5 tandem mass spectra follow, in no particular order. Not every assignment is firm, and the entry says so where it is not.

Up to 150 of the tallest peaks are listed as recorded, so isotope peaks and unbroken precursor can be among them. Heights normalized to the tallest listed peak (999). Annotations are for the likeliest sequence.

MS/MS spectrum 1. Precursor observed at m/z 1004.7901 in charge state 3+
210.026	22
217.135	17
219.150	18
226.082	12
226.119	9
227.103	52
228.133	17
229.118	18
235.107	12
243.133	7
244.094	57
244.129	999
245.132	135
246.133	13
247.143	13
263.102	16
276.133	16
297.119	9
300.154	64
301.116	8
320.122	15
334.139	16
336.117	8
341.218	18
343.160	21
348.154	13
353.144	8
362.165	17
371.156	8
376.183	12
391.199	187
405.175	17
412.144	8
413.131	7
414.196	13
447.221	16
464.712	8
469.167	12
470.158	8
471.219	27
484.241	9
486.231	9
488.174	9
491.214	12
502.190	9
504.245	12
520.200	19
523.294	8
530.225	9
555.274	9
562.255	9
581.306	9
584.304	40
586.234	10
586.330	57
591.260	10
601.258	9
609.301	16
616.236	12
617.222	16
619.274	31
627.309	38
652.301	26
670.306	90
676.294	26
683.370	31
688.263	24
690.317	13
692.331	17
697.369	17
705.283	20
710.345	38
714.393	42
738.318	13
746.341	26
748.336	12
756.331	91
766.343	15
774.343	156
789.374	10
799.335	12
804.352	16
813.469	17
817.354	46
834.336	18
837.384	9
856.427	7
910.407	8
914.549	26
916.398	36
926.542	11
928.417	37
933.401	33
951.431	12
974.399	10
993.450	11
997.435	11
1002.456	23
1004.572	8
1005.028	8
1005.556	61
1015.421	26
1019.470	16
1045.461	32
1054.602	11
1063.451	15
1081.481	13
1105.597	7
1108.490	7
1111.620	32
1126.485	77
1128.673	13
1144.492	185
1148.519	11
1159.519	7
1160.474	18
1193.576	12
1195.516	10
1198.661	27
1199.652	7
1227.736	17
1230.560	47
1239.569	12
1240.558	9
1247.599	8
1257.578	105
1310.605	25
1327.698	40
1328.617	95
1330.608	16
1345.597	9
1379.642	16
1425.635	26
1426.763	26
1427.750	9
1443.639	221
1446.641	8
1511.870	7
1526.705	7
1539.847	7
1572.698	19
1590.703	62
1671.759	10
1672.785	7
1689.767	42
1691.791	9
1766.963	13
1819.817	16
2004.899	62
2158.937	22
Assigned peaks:
y2 +PQ	244.13
y3 +F	391.20
b4	341.22
b8	627.31
b9 +M(ox)	774.34
b11 +PG	928.42
b13 +SE	1144.49
b14 +L	1257.58
b15 +A	1328.62
b16 +D	1443.64
b17 +F	1590.70
b18 +V	1689.77
y2-H2O	226.12
y2-NH3	227.10
b8-H2O	609.30
b9-CH4SO	710.35
b9-H2O	756.33
b11-H2O	910.41
b12-H2O	997.44
b13-H2O	1126.49
b14-CH4SO	1193.58
b14-H2O	1239.57
b15-H2O	1310.61
b16-CH4SO	1379.64
b16-H2O	1425.64
b17-CH4SO	1526.71
b17-H2O	1572.70
b18-H2O	1671.76
b23-NH3	2158.94
internal FV-CO	219.15
internal EN-H2O	226.08
internal GLG	228.13
internal VE	229.12
internal DF-CO	235.11
internal EL	243.13
internal EN	244.09
internal FV	247.14
internal DF	263.10
internal GFA	276.13
internal LAD	300.15
internal NAD	301.12
internal DGF	320.12
internal ADF	334.14
internal VEN	343.16
internal FAE	348.15
internal PGSE	371.16
internal FVE	376.18
internal GFAE	405.18
internal VENA	414.20
internal LADF	447.22
internal PGSEL	484.24
internal DFVE	491.21
internal PGSELA	555.27
y2 13C	245.13
y2 13C2	246.13
Call: LGLGGGGDM(ox)PGSELADFVENADGFAEVFPQ
ID confidence: 90%
Mods: oxidation on M9; Formula: C132H194N32O47S; Precursor mass error: -0.3 ppm; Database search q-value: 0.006

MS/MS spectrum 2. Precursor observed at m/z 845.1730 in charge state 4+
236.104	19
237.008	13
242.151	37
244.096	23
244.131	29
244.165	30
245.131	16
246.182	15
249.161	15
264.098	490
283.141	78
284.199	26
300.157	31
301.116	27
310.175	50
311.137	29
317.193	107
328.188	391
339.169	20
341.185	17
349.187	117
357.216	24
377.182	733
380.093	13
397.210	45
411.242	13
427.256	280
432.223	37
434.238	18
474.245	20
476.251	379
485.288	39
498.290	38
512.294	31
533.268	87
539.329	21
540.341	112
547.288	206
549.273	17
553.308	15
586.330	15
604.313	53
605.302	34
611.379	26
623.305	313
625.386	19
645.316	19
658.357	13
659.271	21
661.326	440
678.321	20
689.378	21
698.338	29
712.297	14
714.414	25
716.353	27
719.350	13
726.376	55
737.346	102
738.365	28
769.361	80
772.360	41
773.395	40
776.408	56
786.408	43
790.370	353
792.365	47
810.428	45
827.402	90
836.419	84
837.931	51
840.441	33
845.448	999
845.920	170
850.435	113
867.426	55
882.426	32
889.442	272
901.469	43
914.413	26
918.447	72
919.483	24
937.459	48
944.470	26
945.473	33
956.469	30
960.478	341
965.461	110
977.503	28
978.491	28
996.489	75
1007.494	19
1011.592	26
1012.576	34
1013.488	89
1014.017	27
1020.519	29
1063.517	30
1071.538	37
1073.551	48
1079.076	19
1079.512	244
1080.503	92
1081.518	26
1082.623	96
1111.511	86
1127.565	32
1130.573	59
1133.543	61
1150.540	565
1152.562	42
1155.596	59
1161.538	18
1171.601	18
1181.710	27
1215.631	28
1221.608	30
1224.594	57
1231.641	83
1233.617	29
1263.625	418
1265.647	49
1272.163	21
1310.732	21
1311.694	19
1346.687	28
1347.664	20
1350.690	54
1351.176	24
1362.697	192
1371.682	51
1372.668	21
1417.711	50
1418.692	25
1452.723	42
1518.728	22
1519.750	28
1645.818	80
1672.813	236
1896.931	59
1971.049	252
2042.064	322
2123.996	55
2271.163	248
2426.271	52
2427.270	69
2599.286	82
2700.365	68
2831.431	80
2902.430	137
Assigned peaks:
y3 +AAR	317.19
y4 +D	432.22
y5 +T	533.27
y6 +A	604.31
y7 +G	661.33
y8 +E	790.37
y9 +V	889.44
y10 +A	960.48
y11 +I	1073.55
y12 +G	1130.57
y13 +T	1231.64
y15 +AD	1417.71
y16^2+ +K	773.40
y20	1971.05
y21 +A	2042.06
y22^2+ +D	1079.08
y23 +N	2271.16
y27	2599.29
y28 +T	2700.37
y28^2+	1350.69
y29 +M	2831.43
y29^3+	944.47
y30 +A	2902.43
b2 +(carb)-GY	264.10
b3 +L	377.18
b4 +V	476.25
b5 +A	547.29
b6 +M	678.32
b21^3+	716.35
y8-H2O	772.36
y20-NH3^2+	977.50
y23-NH3^2+	1127.57
b20-H2O^2+	1007.49
a2	236.10
a3	349.19
internal GIA	242.15
internal LVA	284.20
internal AVE	300.16
internal NDA	301.12
Call: (carb)-GYLVAMTGDGVNDAPSLKKADTGIAVEGATDAAR
ID confidence: 90%
Mods: carbamylation on the N-terminus; Formula: C142H233N41O52S; Precursor mass error: +1.8 ppm; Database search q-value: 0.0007

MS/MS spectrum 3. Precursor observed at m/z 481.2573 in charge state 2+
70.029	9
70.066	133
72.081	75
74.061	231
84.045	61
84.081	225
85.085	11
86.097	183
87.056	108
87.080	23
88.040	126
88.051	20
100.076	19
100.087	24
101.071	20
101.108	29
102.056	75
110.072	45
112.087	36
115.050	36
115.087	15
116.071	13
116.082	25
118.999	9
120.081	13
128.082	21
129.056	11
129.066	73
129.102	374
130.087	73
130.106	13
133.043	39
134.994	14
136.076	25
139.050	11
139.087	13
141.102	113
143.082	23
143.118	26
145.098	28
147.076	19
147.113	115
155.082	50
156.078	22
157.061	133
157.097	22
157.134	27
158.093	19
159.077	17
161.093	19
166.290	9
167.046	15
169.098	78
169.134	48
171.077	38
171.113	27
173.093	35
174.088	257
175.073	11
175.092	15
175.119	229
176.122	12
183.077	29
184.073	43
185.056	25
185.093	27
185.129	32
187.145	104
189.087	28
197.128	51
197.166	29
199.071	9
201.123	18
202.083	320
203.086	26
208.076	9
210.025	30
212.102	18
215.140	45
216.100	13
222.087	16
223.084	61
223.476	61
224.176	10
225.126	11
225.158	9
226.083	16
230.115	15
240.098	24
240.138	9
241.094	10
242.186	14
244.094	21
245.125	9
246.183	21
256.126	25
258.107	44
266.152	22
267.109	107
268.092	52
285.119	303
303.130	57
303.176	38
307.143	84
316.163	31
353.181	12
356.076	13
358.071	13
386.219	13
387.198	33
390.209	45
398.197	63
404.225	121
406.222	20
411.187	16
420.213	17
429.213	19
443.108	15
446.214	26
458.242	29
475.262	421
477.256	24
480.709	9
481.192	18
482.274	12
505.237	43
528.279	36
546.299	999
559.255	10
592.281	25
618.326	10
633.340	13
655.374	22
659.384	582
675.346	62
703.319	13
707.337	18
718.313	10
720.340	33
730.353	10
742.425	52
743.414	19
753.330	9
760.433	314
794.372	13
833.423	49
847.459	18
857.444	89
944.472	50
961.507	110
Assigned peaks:
y1 +R	175.12
y2 +Q	303.18
y3 +T	404.23
y4 +A	475.26
y5 +A	546.30
y6 +L	659.38
y7 +T	760.43
y8 +S	847.46
b2 +NS	202.08
b3 +T	303.13
y1-NH3	158.09
y3-H2O	386.22
y3-NH3	387.20
y7-H2O	742.43
b2-H2O	184.07
b2-NH3	185.06
b3-H2O	285.12
a1	87.06
a2	174.09
precursor	961.51
internal AA-CO	115.09
internal AA	143.08
internal AT-CO	145.10
internal AT-H2O	155.08
internal LA-CO	157.13
internal ST-CO	161.09
internal ST-H2O	171.08
internal AT	173.09
internal LA	185.13
internal TL-CO	187.15
internal ST	189.09
internal TL-H2O	197.13
internal TQ-H2O	212.10
internal TL	215.14
internal TQ	230.12
T immonium	74.06
Q-NH3 immonium	84.05
L/I immonium	86.10
Q immonium	101.07
R-NH3 immonium	112.09
a2 13C	175.09
y1 13C	176.12
b2 13C	203.09
Call: NSTLAATQR
ID confidence: 99%
Mods: none; Formula: C38H68N14O15; Precursor mass error: +1.2 ppm; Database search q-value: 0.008; Protein: Serine--tRNA ligase, cytoplasmic (SES1, P07284); Organism: Saccharomyces cerevisiae

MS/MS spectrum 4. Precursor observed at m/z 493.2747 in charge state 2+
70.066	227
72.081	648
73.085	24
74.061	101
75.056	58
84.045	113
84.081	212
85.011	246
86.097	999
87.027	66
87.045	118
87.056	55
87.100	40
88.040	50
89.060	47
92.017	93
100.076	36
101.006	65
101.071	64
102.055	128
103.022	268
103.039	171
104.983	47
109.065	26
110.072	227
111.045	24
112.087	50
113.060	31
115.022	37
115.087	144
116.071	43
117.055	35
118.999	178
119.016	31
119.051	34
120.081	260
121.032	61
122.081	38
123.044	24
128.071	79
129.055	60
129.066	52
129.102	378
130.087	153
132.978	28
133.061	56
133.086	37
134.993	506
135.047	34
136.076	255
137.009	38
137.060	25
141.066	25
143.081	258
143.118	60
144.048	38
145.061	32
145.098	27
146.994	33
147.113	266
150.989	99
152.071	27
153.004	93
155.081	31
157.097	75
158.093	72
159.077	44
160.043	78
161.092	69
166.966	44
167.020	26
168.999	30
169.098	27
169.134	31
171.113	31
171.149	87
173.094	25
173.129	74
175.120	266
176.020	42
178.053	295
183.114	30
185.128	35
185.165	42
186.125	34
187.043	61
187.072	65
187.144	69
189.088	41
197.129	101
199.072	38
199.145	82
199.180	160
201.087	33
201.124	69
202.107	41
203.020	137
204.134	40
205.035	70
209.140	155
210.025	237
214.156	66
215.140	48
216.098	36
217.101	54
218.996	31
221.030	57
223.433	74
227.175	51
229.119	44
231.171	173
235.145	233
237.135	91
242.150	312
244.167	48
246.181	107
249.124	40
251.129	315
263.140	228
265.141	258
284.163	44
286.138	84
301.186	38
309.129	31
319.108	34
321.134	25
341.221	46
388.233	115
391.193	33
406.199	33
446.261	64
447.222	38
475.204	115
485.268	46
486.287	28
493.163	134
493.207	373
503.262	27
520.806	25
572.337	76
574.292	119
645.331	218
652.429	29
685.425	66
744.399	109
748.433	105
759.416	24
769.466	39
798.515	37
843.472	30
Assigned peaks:
y1 +R	175.12
y3 +VN	388.23
y4 +D	503.26
y5 +A	574.29
y6 +A	645.33
y7 +V	744.40
y8 +V	843.47
b1 +(carb)-V	143.08
b2 +V	242.15
b3 +V	341.22
y1-NH3	158.09
a1	115.09
a2	214.16
V immonium	72.08
N immonium	87.06
D immonium	88.04
R-NH3 immonium	112.09
V immonium 13C	73.09
Call: (carb)-VVVAADVNR
ID confidence: 65%
Close rivals: something unlisted (35%)

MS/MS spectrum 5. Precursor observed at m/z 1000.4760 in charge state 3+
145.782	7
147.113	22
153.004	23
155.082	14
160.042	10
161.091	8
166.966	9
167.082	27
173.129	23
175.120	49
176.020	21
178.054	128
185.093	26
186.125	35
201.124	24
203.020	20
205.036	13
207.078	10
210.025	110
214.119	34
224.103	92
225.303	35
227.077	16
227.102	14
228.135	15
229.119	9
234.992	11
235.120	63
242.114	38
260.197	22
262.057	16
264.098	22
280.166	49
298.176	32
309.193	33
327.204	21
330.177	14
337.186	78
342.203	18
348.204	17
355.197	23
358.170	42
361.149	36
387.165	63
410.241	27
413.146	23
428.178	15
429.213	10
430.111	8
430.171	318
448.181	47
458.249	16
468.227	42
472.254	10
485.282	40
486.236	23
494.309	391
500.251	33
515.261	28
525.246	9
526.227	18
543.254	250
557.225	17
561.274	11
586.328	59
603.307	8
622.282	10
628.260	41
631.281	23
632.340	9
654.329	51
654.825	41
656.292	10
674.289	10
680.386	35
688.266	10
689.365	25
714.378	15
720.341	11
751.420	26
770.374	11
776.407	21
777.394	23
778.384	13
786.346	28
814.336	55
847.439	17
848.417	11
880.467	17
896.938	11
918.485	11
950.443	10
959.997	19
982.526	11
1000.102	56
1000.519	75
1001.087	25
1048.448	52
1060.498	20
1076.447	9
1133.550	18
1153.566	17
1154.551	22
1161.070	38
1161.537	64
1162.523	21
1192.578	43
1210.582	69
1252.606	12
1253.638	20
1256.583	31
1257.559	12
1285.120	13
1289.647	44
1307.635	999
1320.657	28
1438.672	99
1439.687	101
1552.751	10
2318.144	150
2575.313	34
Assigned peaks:
y1 +K	147.11
y2 +I	260.20
y4 +PH	494.31
y5 +W	680.39
y6 +A	751.42
y7 +E	880.47
y10 +GSE	1153.57
y11 +G	1210.58
y12 +P	1307.64
y12^2+	654.33
y13 +M	1438.67
y17^2+	896.94
y11-H2O	1192.58
internal GPS-H2O	224.10
internal GPS	242.11
internal PSL-H2O	280.17
internal PSL	298.18
internal PHI	348.20
internal GPSL	355.20
internal EAW	387.17
internal PGGSE	428.18
internal PSLM	429.21
y13 13C	1439.69
Call: GSGVSGGEEGARYGPSLMPGGSEEAWPHIK
ID confidence: 90%
Mods: none; Formula: C129H195N37O44S; Precursor mass error: +6.1 ppm; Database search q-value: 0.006; Protein: 6-phosphogluconate dehydrogenase, decarboxylating 1 (GND1, P38720); Organism: Saccharomyces cerevisiae

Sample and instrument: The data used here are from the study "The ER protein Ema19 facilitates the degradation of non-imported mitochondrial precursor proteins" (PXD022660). Species in the dataset: Chlamydomonas reinhardtii and Saccharomyces cerevisiae. Digestion protease: trypsin. What were the spectra measured on? Q Exactive HF. Peaks come from MaxQuant's processed lists, in which most multiply charged fragments are given as 1+.